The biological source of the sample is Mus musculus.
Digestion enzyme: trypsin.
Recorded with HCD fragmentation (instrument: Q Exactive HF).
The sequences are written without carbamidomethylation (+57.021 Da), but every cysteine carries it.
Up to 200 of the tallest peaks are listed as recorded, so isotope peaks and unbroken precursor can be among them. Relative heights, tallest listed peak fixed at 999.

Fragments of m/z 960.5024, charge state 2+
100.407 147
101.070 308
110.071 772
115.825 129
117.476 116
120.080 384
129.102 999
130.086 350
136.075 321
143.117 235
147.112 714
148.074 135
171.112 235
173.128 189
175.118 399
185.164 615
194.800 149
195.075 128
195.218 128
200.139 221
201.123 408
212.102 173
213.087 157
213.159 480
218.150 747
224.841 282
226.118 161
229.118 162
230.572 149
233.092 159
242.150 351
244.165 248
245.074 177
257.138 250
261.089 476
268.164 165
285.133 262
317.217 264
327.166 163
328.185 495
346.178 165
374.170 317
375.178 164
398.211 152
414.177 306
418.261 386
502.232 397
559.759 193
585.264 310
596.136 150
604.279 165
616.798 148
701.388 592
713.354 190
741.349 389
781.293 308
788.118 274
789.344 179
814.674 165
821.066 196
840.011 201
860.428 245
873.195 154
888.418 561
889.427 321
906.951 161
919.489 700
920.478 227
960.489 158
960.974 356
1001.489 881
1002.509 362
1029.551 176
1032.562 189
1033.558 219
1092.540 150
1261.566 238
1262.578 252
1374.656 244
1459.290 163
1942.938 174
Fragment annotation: y1-H2O 129.102; b8 1001.489; H immonium 110.071; y2 218.150; y1 147.112; y8 919.489; a2 185.164; b7 888.418; b3 328.185; b2 213.159; y2-NH3 201.123; internal P[+15.9949]M[+15.9949]LQ 502.232; b6 741.349; y4 418.261; F immonium 120.080; y1-NH3 130.086; b7 M+1 889.427; internal LP[+15.9949]M[+15.9949] 374.170; Q immonium 101.070; internal FEH 414.177; y3 317.217; b10 M+1 1262.578; a7 860.428; b11 1374.656; b10 1261.566; y2-H2O 200.139; y9 M+1 1033.558; a6 713.354; y9 1032.562
Ranked matches:
- VLDFEHFLP[+15.9949]M[+15.9949]LQTVAK (75%)
- none of these (25%)
Precursor neutral mass: 1918.990 Da